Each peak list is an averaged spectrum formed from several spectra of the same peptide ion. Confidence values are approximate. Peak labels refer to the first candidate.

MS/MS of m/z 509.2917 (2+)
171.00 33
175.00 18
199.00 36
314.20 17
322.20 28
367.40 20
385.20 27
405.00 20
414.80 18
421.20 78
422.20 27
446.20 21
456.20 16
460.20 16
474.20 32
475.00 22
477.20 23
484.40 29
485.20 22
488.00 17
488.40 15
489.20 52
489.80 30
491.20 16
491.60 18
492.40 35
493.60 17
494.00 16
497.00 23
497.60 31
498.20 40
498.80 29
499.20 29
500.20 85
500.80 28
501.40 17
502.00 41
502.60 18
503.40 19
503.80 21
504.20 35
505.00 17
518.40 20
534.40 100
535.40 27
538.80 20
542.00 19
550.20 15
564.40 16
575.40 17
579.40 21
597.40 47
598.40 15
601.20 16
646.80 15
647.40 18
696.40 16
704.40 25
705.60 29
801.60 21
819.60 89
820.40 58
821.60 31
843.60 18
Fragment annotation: 175.00 y(1), 322.20 y(2), 421.20 y(3), 534.40 y(4), 647.40 y(5), 704.40 y(6), 819.60 y(7), 199.00 b(2), 314.20 b(3), 484.40 b(5), 597.40 b(6), 696.40 b(7), 843.60 b(8), 579.40 b(6)-18, 171.00 a(2), 500.20 p-18^2, 422.20 y(3) iso1, 535.40 y(4) iso1, 598.40 b(6) iso1, 820.40 y(7) iso1
Assignment: VVDGLLVM[Oxidation]R (99%)
Molecular formula: C44H80N12O13S
Intensity explained: 43%
Cleavages seen: 7 of 8

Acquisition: Organism(s): Danio rerio. These are CID spectra. Fragment m/z values are accurate only to about 0.5.